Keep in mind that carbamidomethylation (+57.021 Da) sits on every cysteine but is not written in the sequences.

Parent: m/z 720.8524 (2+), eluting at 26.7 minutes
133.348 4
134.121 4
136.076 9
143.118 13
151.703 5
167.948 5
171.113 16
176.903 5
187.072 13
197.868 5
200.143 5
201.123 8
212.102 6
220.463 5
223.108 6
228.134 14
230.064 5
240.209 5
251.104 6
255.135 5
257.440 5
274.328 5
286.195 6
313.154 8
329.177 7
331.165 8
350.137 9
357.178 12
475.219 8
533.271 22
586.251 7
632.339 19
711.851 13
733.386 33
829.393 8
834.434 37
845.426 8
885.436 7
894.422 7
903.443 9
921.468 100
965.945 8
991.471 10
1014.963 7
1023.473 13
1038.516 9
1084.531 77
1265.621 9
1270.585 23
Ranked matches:
1) GLGEYSTTVTEAGR (secure)
Chemical formula: C60H97N17O24
Theoretical neutral mass: 1439.6892 Da
Cleavages seen: 8 of 13
Protein match: Alpha/beta hydrolase family protein (FEAC_21100, A0A0D8FS68)
Protein positions: 71-84
Protein's organism: Ferrimicrobium acidiphilum
Observed mass: 1439.690 Da
Peaks accounted for:
921.47,y9
1084.53,y10
834.43,y8
733.39,y7
1270.59,y12
533.27,y5
632.34,y6
171.11,b2
228.13,b3
187.07,int. GE
143.12,a2
711.85,parent-H2O++
357.18,b4
991.47,b10-H2O
136.08,immonium Y
350.14,int. GEY
201.12,int. TV
223.11,int. YS-CO
251.10,int. YS

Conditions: Sampled organism(s): Ferrimicrobium acidiphilum DSM 19497. Conditions of this sample: strain: DSM 19497; material: cells. The protease used was trypsin. The spectra come from Orbitrap Fusion, and fragmentation was by HCD.